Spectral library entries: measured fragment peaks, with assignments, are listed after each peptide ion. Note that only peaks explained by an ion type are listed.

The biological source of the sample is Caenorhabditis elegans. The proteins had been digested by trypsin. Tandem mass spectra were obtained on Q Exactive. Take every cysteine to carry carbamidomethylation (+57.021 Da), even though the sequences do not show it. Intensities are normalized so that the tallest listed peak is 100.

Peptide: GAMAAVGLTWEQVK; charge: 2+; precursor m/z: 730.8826
101.071 | 35 a2; 104.053 | 55 M immonium; 260.107 | 46 b3; 331.143 | 24 b4; 374.242 | 8 y3; 402.178 | 36 b5; 503.281 | 17 y4; 689.358 | 24 y5; 790.402 | 21 y6; 903.480 | 18 y7;
960.517 | 100 y8; 1059.577 | 39 y9; 1130.613 | 31 y10; 1201.644 | 17 y11
Probability: 0.99

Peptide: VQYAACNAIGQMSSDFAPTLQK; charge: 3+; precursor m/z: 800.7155
186.088 | 30 internal NA; 211.107 | 13 b2-17; 228.134 | 48 b2; 242.149 | 20 internal LQ; 343.198 | 22 internal TLQ; 391.197 | 13 b3; 417.156 | 14 internal AACN; 462.237 | 13 b4; 533.268 | 13 b5; 568.348 | 14 y5-18;
586.356 | 100 y5; 657.391 | 40 y6; 804.462 | 31 y7; 878.384 | 45 b8; 919.489 | 22 y8; 991.468 | 13 b9; 1006.521 | 34 y9; 1093.551 | 63 y10; 1224.604 | 30 y11; 1409.683 | 21 y13
Probability: 0.99

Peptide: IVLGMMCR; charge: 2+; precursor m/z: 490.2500
72.081 | 31 V immonium; 86.097 | 100 L/I immonium; 185.165 | 51 a2; 213.160 | 23 b2; 466.188 | 3 y3; 597.230 | 2 y4; 654.249 | 18 y5; 767.335 | 32 y6; 866.405 | 3 y7
Probability: 0.99

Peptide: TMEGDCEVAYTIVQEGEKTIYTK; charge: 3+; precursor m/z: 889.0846
205.100 | 100 a2; 233.095 | 55 b2; 248.160 | 8 y2; 411.223 | 25 y3; 625.356 | 10 y5; 753.450 | 8 y6; 755.412 | 9 y13^2; 836.936 | 18 y14^2; 837.438 | 29 y14^2 iso1; 872.469 | 31 y15^2;
922.491 | 29 y8-17; 939.506 | 20 y8; 986.512 | 11 y17^2; 1066.528 | 18 y18^2; 1068.556 | 23 y9; 1152.545 | 33 y20^2; 1179.588 | 18 y10-17; 1196.624 | 35 y10; 1208.580 | 20 y21-17^2; 1295.693 | 43 y11;
1408.751 | 22 y12; 1509.823 | 31 y13; 1672.876 | 9 y14; 1673.874 | 16 y14 iso1; 1743.899 | 8 y15
Probability: 0.99